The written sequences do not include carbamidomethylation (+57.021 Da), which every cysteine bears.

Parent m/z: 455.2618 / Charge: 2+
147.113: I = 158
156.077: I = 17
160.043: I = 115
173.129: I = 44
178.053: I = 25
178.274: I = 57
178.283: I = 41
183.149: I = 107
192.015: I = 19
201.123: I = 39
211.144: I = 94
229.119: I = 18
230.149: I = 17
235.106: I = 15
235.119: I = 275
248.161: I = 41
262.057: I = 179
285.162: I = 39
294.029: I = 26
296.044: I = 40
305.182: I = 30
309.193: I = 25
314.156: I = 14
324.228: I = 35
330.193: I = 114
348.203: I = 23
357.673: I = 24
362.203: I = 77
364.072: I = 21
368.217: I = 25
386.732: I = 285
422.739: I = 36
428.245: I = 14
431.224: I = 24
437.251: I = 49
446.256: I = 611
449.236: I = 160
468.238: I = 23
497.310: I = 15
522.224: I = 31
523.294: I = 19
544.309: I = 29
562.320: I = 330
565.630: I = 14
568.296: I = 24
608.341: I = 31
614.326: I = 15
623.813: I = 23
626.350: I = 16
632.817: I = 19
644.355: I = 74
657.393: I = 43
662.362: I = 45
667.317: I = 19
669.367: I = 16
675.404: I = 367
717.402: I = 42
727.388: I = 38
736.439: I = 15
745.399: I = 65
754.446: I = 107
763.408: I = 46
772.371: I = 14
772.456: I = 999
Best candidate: HPLLSGGTK
Reliability: high, 99%
PTMs: none
Elemental formula: C40H68N12O12
Theoretical neutral mass: 908.5080 Da
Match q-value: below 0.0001
From protein: ERI1 exoribonuclease 2 (ERI2, A8K979)
Protein's organism: Homo sapiens
Precursor neutral mass: 908.509 Da
Explained peaks: y(1) 147.11, int(LS-CO) 173.13, int(PL-CO) 183.15, int(LS) 201.12, int(PL) 211.14, y(2)-H2O 230.15, b(2) 235.12, y(2) 248.16, y(3) 305.18, int(PLL) 324.23, b(3)-H2O 330.19, b(3) 348.20, y(4) 362.20, y(8)++ 386.73, y(5)-H2O 431.22, prec-H2O++ 446.26, y(5) 449.24, y(6)-H2O 544.31, y(6) 562.32, b(7)-H2O 644.36, y(7)-H2O 657.39, b(7) 662.36, y(7) 675.40, b(8)-H2O 745.40, y(8)-H2O 754.45, b(8) 763.41, y(8) 772.46

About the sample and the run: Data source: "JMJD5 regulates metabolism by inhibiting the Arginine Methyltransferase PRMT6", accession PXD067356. Organisms in this study: Homo sapiens and Mus musculus. Sample details: genotype: JMJD5 wild type. The peptides come from proteins digested with trypsin. Acquisition: HCD on Orbitrap Fusion Lumos.